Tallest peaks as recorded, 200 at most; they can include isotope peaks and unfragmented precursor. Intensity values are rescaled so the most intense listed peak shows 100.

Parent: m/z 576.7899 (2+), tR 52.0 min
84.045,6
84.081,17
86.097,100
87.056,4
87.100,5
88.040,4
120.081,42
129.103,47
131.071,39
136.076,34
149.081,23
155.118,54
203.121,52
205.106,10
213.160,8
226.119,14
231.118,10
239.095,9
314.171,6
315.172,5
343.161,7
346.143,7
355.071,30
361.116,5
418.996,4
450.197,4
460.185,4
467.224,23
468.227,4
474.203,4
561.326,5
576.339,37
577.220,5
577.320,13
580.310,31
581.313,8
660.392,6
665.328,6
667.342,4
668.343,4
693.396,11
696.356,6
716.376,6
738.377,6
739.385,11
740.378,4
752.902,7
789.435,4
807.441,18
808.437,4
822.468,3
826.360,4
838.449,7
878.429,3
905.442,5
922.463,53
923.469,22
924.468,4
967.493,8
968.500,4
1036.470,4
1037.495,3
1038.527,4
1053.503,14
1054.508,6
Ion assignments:
84.045: imm E-H2O
86.097: imm L/I
87.056: imm N
87.100: imm L/I isotope
88.040: imm D
136.076: imm Y
203.121: a2
231.118: b2
343.161: int. DNL
346.143: b3
361.116: int. MDN
450.197: y3-NH3
460.185: b4
467.224: y3
468.227: y3 isotope
474.203: int. MDNL
580.310: y4
581.313: y4 isotope
668.343: b6-H2O
693.396: y5
789.435: y6-H2O
807.441: y6
808.437: y6 isotope
905.442: y7-NH3
922.463: y7
923.469: y7 isotope
924.468: y7 2nd isotope
1036.470: y8-NH3
1053.503: y8
1054.508: y8 isotope
Interpretation: VMDNLIYER
Confidence: 99%
PTMs: none
Intensity explained: 50%
Backbone bonds with an ion: 6 of 8
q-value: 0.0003
Source protein: Uncharacterized protein (PF3D7_1128900, A0A143ZYW1)
Organism: Plasmodium falciparum
Measured neutral mass: 1151.565 Da
Residues whose order the peaks leave open: Y7-R9

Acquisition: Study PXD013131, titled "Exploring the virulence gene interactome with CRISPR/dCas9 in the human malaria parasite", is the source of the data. Sample: Plasmodium falciparum 3D7. Recorded for this sample: strain: 3D7. Protease used: trypsin. For these measurements the instrument was Q Exactive HF-X and fragmentation was done by HCD.